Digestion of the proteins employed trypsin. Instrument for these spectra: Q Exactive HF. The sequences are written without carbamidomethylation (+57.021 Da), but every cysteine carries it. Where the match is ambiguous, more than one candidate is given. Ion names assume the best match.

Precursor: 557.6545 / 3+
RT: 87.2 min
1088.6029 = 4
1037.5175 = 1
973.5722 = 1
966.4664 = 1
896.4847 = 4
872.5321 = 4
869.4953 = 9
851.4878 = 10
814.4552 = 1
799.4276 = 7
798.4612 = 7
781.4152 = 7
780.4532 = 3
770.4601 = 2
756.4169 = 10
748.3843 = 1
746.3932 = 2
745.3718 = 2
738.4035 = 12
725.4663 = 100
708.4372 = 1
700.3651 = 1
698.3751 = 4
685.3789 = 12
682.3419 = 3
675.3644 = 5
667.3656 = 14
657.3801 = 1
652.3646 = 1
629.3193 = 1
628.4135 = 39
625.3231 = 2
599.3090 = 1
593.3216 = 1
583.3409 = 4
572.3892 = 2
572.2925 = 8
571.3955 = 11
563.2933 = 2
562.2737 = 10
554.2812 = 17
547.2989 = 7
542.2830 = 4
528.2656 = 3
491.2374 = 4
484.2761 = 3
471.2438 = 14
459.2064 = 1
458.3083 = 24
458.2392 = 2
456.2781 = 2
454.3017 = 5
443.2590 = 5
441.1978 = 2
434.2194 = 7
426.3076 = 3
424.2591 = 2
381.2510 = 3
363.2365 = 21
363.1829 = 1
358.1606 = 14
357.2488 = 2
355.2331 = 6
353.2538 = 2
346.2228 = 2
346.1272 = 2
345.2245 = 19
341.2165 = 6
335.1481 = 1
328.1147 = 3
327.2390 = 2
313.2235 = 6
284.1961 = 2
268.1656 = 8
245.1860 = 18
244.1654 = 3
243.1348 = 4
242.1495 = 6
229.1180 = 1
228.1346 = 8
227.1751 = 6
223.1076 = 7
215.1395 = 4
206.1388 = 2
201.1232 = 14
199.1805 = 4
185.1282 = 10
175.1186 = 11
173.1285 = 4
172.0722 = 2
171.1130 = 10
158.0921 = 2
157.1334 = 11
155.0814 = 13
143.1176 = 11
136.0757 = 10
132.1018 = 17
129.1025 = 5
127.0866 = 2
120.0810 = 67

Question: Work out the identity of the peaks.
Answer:
imm F 120.08
internal-PG-CO 127.09
a(2) 143.12
internal-PG 155.08
y(1)-NH3 158.09
b(2) 171.11
y(1) 175.12
internal-LL-CO 199.18
internal-LE-CO 215.14
internal-LL 227.18
b(3) 228.13
internal-AGL 242.15
internal-LE 243.13
internal-PGL 268.17
internal-GLL 284.20
a(4) 313.22
internal-EDT-H2O 328.11
b(4) 341.22
y(3) 345.22
internal-EDT 346.13
internal-AGLL 355.23
internal-LED 358.16
y(7)++ 363.24
internal-PGLL 381.25
a(5) 426.31
b(5) 454.30
y(4) 458.31
internal-LEDT 459.21
internal-LLED 471.24
y(5) 571.40
b(6) 583.34
y(6) 628.41
b(7) 698.38
y(7)-NH3 708.44
y(7) 725.47
b(8)-H2O 781.42
b(8) 799.43
y(8) 872.53
y(9) 973.57
y(10) 1088.60

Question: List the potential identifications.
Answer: VAGLLEDTFPGLLGLR
Certainty: 99%